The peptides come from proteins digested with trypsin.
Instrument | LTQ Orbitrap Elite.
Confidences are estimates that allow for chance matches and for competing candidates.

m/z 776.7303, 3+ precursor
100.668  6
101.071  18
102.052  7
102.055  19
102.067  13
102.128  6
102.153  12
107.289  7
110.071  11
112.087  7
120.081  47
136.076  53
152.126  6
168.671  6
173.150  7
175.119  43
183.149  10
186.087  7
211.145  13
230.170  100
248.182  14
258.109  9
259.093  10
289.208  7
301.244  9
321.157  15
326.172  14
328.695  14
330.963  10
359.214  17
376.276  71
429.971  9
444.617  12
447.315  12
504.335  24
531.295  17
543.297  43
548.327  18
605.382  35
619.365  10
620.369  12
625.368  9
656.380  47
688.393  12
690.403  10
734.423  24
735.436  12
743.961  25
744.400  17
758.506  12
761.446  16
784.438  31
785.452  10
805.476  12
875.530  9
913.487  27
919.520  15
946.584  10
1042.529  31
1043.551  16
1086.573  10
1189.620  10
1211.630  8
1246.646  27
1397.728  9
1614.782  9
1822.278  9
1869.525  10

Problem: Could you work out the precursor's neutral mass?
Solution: (m/z − 1.00728) × 3 = 2327.169 Da.

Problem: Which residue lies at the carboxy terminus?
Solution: Lysine, symbol K.

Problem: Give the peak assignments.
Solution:
- y1+, 376.276
- y2+, 504.335
- y3+, 605.382
- y4+, 734.423
- b3+, 543.297
- b4+, 656.380
- b5+, 784.438
- b6+, 913.487
- b7+, 1042.529
- a1+, 289.208
- Imm-Q, 101.071
- Imm-E, 102.055
- Imm-F, 120.081
- Imm-Y, 136.076
- intact tag, 230.170

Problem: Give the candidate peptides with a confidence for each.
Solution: {"(+229.16)-SPELQEEFGYNAETQK(+229.16)": "confident"}

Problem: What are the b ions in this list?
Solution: b3, b4, b5, b6 and b7.